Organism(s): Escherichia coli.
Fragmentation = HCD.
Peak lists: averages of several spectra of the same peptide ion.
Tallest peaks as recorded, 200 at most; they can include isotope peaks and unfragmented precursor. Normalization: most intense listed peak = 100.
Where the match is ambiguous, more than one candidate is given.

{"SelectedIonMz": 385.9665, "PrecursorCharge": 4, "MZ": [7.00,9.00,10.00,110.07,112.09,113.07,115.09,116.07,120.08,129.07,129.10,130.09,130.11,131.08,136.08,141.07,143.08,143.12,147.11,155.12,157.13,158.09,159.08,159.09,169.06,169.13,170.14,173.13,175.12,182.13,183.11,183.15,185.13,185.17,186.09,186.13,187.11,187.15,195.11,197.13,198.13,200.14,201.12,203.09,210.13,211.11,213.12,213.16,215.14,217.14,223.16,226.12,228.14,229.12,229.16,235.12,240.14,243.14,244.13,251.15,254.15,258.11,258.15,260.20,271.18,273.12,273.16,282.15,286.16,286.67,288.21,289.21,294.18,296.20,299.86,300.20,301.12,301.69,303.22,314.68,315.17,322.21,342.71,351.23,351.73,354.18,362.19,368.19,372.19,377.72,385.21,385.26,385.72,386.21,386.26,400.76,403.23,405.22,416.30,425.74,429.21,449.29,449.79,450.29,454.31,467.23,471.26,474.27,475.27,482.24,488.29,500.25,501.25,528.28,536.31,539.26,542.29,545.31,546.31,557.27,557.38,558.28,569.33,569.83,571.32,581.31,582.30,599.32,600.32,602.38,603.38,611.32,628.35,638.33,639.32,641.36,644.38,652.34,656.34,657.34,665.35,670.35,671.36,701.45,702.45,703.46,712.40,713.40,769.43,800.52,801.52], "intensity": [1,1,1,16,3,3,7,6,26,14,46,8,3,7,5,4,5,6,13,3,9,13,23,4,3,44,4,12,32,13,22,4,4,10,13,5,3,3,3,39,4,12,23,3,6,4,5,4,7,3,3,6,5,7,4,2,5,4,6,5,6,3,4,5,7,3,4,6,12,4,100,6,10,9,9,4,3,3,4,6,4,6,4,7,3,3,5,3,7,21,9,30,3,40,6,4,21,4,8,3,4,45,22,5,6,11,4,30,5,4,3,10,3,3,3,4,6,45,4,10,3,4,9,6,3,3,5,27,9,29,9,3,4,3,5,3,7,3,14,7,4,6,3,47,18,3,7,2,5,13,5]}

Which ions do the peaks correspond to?
y1 at 175.12; y2 at 288.21; y3 at 403.23; y4 at 474.27; y5 at 545.31; y5^2 at 273.16; y6 at 644.38; b2 at 129.07; b4 at 372.19; b5 at 500.25; b6 at 599.32; b7 at 712.40; b8 at 769.43; y1-NH3 at 158.09; y2-NH3 at 271.18; y5-NH3 at 528.28; y7-H2O^2 at 377.72; b4-H2O at 354.18; b5-H2O at 482.24; b6-H2O at 581.31; b6-NH3 at 582.30; a6 at 571.32; int AAD at 258.11; int DKQV at 471.26; immonium R-NH3 at 112.09; y2+i at 289.21; y4+i at 475.27; b5+i at 501.25; y5+i at 546.31; b6+i at 600.32; b7+i at 713.40

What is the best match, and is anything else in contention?
GADKQVIGQVAADLR (0.99)

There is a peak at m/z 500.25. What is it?
m/z: 500.25 | Ion: b5 | Description: the first 5 residues (GADKQ), charge 1+

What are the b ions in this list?
b2, b4, b5, b6, b7 and b8.

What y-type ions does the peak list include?
y1, y2, y3, y4, y5 and y6.